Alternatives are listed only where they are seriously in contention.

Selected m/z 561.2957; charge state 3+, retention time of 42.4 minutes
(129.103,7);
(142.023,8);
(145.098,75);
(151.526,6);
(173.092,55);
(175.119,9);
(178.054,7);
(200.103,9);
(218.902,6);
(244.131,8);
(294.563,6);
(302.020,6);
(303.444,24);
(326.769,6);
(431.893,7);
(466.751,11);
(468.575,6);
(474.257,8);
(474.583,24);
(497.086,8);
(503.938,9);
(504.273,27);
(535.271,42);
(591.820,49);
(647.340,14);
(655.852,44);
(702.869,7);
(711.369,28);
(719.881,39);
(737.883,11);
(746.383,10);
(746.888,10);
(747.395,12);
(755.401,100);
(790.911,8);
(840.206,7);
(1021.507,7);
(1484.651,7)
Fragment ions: 175.119 -> y1+ +R; 466.751 -> y8++; 535.271 -> y9++ +H; 591.820 -> y10++ +L; 655.852 -> y11++ +Q; 719.881 -> y12++ +Q; 755.401 -> y13++ +A; 503.938 -> y13+++; 790.911 -> y14++ +A; 173.092 -> b2+ +TA; 244.131 -> b3+ +A; 647.340 -> y11-NH3++; 711.369 -> y12-NH3++; 746.383 -> y13-H2O++; 746.888 -> y13-NH3++; 145.098 -> a2+; 200.103 -> AQ internal; 747.395 -> y13-NH3++ 13C
Interpretation: TAAQQLHTNLGSRER - 0.99
Mods: none | Mass error: -0.2 ppm | Share of listed intensity explained: 73% | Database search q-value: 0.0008 | Species: Drosophila virilis | Precursor neutral mass: 1680.865 Da

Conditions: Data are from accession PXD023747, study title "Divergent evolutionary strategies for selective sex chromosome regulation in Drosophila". The sample was sourced from Drosophila virilis. Sample conditions: treatment: FLAG pull-down of MSL2vir-FLAG; extract: anti-FLAG affinity purification, on-bead tryptic digest. The proteins were cleaved with trypsin. Instrument and fragmentation method: Q Exactive HF, HCD.